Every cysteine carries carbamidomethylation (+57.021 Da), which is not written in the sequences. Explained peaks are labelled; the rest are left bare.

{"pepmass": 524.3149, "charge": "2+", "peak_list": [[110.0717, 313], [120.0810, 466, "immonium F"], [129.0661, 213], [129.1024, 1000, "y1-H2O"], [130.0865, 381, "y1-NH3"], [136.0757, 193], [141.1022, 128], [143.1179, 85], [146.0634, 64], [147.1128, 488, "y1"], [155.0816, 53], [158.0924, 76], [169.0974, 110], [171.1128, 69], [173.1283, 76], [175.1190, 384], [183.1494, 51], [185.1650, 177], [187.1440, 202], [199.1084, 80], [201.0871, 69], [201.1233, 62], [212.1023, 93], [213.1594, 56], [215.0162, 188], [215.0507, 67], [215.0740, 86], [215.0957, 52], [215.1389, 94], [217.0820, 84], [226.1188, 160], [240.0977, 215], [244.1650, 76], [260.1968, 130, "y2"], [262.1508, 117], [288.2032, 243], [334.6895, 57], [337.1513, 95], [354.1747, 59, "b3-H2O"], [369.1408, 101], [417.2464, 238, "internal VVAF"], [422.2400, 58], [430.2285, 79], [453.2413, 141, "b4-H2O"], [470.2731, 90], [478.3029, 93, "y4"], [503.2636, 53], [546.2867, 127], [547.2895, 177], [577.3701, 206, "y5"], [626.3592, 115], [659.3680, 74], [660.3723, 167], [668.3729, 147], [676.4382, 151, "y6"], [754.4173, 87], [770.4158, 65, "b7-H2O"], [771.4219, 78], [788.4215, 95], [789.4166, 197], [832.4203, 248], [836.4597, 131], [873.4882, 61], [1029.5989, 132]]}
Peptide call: ENKVVAFIK [99%]
Modifications: none
Calculated monoisotopic mass: 1046.6124 Da
Explained intensity: 35%
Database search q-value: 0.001
Protein: Glutaredoxin domain-containing protein (LOC100840069, I1IV88)
Residues whose order the peaks leave open: E1-K3, A6-F7

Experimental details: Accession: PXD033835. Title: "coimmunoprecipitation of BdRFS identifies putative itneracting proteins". Sample: Brachypodium distachyon. Sample conditions: material: leaf; health: healthy; extract: co-immunoprecipitation eluate, in-gel trypsin digest. Proteolytic enzyme: trypsin. MS used: Q Exactive HF. These are deconvoluted peaks, so an ion of higher charge, the precursor included, can appear at its 1+ m/z.